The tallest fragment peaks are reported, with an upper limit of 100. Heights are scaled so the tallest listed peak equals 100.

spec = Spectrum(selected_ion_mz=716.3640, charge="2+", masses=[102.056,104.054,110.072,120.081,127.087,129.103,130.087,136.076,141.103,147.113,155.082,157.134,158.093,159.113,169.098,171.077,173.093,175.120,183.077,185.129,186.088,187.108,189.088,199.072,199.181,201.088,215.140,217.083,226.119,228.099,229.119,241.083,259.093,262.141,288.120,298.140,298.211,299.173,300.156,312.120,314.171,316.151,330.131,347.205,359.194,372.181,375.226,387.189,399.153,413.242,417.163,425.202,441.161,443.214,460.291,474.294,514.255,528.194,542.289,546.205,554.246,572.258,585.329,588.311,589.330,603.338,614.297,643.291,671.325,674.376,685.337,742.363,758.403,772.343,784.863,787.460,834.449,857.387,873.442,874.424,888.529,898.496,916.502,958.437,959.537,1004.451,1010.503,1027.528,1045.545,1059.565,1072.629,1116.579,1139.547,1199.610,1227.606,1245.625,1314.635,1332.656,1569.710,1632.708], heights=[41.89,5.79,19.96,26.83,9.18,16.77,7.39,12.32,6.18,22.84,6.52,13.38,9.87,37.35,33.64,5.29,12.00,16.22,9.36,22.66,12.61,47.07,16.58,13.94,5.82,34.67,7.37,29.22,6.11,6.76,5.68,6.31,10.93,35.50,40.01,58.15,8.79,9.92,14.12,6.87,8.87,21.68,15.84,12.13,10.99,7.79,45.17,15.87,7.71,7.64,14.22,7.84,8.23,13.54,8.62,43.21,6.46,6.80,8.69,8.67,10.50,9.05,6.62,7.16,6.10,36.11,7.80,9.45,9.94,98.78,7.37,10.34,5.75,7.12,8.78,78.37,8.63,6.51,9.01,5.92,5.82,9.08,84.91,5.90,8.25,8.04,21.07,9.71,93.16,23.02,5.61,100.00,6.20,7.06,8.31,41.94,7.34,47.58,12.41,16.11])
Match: VSEAEELAEVLDK
Reliability: 0.99
Other possibilities: none
Modified residues: none
Calculated mass: 1430.7141 Da
Error: -0.4 ppm
Explained intensity: 73%
Neutral mass: 1430.713 Da
Fragment annotation: 102.056 -> imm E | 129.103 -> y1-H2O | 130.087 -> y1-NH3 | 147.113 -> y1 | 157.134 -> int. LA-CO | 159.113 -> a2 | 169.098 -> b2-H2O | 173.093 -> int. EA-CO | 183.077 -> int. EA-H2O | 185.129 -> int. LA | 187.108 -> b2 | 189.088 -> int. SE-CO | 199.072 -> int. SE-H2O | 201.088 -> int. EA | 217.083 -> int. SE | 229.119 -> int. EV | 241.083 -> int. EE-H2O | 259.093 -> int. EE | 262.141 -> y2 | 288.120 -> int. SEA | 298.140 -> b3-H2O | 300.156 -> int. AEV | 312.120 -> int. EAE-H2O | 314.171 -> int. ELA | 316.151 -> b3 | 330.131 -> int. EAE | 359.194 -> a4 | 372.181 -> int. EEL | 375.226 -> y3 | 387.189 -> b4 | 413.242 -> int. LAEV | 417.163 -> int. SEAE | 443.214 -> int. AEEL | 474.294 -> y4 | 585.329 -> y5-H2O | 603.338 -> y5 | 674.376 -> y6 | 787.460 -> y7 | 898.496 -> y8-H2O | 916.502 -> y8 | 958.437 -> b9 | 1027.528 -> y9-H2O | 1045.545 -> y9 | 1116.579 -> y10 | 1227.606 -> y11-H2O | 1245.625 -> y11 | 1332.656 -> y12

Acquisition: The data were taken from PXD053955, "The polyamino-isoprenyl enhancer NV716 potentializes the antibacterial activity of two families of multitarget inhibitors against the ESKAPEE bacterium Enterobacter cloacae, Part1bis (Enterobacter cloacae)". The sample derives from Enterobacter cloacae. Protein cleavage by trypsin. For these measurements the instrument was Q Exactive Plus. Fragment peaks have been charge-reduced to 1+ wherever their charge could be determined.